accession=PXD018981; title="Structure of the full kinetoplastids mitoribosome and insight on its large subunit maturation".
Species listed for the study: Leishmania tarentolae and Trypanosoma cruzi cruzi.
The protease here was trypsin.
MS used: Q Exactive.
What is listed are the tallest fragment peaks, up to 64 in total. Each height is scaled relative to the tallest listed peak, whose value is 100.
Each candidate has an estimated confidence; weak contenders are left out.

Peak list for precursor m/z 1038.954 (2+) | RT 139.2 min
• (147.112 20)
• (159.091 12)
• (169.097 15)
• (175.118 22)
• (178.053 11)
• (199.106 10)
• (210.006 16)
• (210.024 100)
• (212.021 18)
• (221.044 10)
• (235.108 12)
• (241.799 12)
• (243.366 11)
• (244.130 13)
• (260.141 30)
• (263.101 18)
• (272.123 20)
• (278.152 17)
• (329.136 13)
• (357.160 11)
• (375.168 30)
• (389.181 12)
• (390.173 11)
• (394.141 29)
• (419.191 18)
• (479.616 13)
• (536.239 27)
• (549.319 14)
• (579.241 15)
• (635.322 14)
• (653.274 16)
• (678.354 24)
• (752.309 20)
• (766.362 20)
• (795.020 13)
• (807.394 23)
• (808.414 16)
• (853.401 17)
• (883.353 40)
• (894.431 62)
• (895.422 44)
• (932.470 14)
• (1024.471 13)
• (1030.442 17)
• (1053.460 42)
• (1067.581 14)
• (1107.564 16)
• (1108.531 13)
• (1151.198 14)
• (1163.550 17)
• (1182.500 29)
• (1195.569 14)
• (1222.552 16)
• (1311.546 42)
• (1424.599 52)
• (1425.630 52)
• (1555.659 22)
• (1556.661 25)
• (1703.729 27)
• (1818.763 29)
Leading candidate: MKDFMLEEGIMTDEEMK
Confidence in the match: firm
Residues whose order the peaks leave open: M1-K2, G9-I10, T12-D13
Interpreted peaks:
y1 147.112
y2 278.152
y4 536.239
y6 752.309
y7 883.353
y9 1053.460
y10 1182.500
y11 1311.546
y13 1555.659
b2 260.141
b3 375.168
b5 653.274
b6 766.362
y3-18 389.181
y3-17 390.173
b3-18 357.160
prec-17^2+ 1030.442
DFM internal 394.141
y13 13C 1556.661